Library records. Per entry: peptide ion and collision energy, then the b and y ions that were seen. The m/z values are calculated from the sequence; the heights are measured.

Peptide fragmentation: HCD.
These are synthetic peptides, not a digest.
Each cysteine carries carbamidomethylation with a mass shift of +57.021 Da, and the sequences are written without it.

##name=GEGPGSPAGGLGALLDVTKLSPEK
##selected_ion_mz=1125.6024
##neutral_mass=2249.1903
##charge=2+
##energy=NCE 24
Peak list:
(373.208, 50.0) <y3>
(460.240, 25.0) <y4>
(485.199, 25.0) <b6>
(883.507, 75.0) <y18²⁺>
(1004.060, 50.0) <y21²⁺>
(1032.570, 100.0) <y22²⁺>
(1766.006, 25.0) <y18>

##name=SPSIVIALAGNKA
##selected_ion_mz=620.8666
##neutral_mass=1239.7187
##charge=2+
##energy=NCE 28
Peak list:
(185.092, 36.0) <b2>
(218.150, 9.0) <y2>
(272.124, 30.0) <b3>
(332.193, 7.0) <y3>
(379.232, 2.0) <y8²⁺>
(385.208, 36.0) <b4>
(389.214, 27.0) <y4>
(428.766, 3.0) <y9²⁺>
(460.251, 33.0) <y5>
(484.277, 54.0) <b5>
(573.336, 33.0) <y6>
(576.343, 9.0) <b12²⁺>
(577.351, 27.0) <y12²⁺>
(597.361, 21.0) <b6>
(644.373, 63.0) <y7>
(668.398, 21.0) <b7>
(757.457, 88.0) <y8>
(781.482, 10.0) <b8>
(852.519, 8.0) <b9>
(856.525, 100.0) <y9>
(909.540, 2.0) <b10>
(969.609, 18.0) <y10>
(1023.583, 2.0) <b11>
(1056.641, 32.0) <y11>
(1153.694, 1.0) <y12>

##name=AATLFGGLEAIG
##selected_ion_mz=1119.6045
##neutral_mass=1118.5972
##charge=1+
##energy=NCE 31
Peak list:
(189.123, 6.0) <y2>
(244.129, 100.0) <b3>
(260.160, 6.0) <y3>
(357.213, 58.3) <b4>
(559.309, 11.9) <y6>
(561.303, 25.0) <b6>
(618.325, 73.8) <b7>
(731.409, 54.8) <b8>
(860.451, 71.4) <b9>
(931.488, 52.4) <b10>

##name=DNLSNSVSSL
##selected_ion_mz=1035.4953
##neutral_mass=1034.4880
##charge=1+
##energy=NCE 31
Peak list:
(219.134, 7.0) <y2>
(230.077, 100.0) <b2>
(306.166, 6.0) <y3>
(343.161, 80.0) <b3>
(430.193, 44.0) <b4>
(544.236, 8.0) <b5>
(631.268, 47.0) <b6>
(730.337, 12.0) <b7>

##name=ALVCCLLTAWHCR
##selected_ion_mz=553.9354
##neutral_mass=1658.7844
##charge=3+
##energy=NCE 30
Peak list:
(175.119, 13.0) <y1>
(185.128, 82.0) <b2>
(284.197, 8.0) <b3>
(329.648, 3.0) <y4²⁺>
(335.150, 22.0) <y2>
(415.690, 9.0) <y6²⁺>
(472.209, 34.0) <y3>
(528.774, 12.0) <y8²⁺>
(608.789, 43.0) <y9²⁺>
(658.288, 45.0) <y4>
(688.805, 100.0) <y10²⁺>
(717.342, 2.0) <b6>
(729.325, 50.0) <y5>
(738.339, 63.0) <y11²⁺>
(830.373, 81.0) <y6>
(943.457, 47.0) <y7>
(1056.541, 23.0) <y8>
(1216.571, 15.0) <y9>

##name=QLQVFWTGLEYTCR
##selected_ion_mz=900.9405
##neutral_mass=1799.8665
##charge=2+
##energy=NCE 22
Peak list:
(175.119, 3.2) <y1>
(242.150, 18.3) <b2>
(335.150, 7.5) <y2>
(370.208, 35.5) <b3>
(436.197, 15.1) <y3>
(469.277, 38.7) <b4>
(593.271, 1.1) <y9²⁺>
(599.261, 12.9) <y4>
(616.345, 24.7) <b5>
(666.806, 5.4) <y10²⁺>
(716.340, 3.2) <y11²⁺>
(728.303, 25.8) <y5>
(780.369, 22.6) <y12²⁺>
(802.425, 17.2) <b6>
(836.911, 3.2) <y13²⁺>
(841.387, 9.7) <y6>
(898.409, 69.9) <y7>
(903.472, 15.1) <b7>
(960.494, 4.3) <b8>
(999.456, 81.7) <y8>
(1073.578, 6.5) <b9>
(1185.536, 98.9) <y9>
(1202.620, 5.4) <b10>
(1332.604, 100.0) <y10>
(1365.684, 4.3) <b11>
(1431.673, 36.5) <y11>
(1559.731, 20.4) <y12>

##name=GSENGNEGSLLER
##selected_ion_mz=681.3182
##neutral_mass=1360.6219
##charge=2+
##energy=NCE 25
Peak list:
(145.061, 5.0) <b2>
(175.119, 17.0) <y1>
(274.103, 5.0) <b3>
(304.162, 34.0) <y2>
(388.146, 12.0) <b4>
(417.246, 34.0) <y3>
(445.168, 6.0) <b5>
(530.330, 20.0) <y4>
(544.770, 14.0) <y10²⁺>
(559.211, 5.0) <b6>
(609.291, 15.0) <y11²⁺>
(617.362, 18.0) <y5>
(652.807, 6.0) <y12²⁺>
(674.383, 100.0) <y6>
(688.253, 10.0) <b7>
(803.426, 48.0) <y7>
(832.307, 2.0) <b9>
(917.469, 25.0) <y8>
(945.391, 2.0) <b10>
(974.490, 45.0) <y9>
(1058.475, 3.0) <b11>
(1088.533, 30.0) <y10>
(1187.517, 3.0) <b12>
(1217.576, 2.0) <y11>

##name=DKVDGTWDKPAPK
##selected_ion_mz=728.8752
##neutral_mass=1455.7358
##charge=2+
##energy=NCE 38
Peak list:
(147.113, 22.0) <y1>
(244.129, 64.0) <b2>
(244.166, 100.0) <y2>
(315.203, 20.0) <y3>
(343.198, 38.0) <b3>
(412.255, 53.0) <y4>
(458.225, 13.0) <b4>
(500.267, 2.0) <y9²⁺>
(515.246, 2.0) <b5>
(540.350, 38.0) <y5>
(557.780, 4.0) <y10²⁺>
(616.294, 4.0) <b6>
(655.377, 11.0) <y6>
(671.362, 2.0) <y12²⁺>
(802.373, 4.0) <b7>
(841.457, 12.0) <y7>
(917.400, 7.0) <b8>
(942.504, 8.0) <y8>
(999.526, 30.0) <y9>
(1045.495, 3.0) <b9>
(1114.553, 40.0) <y10>
(1213.621, 17.0) <y11>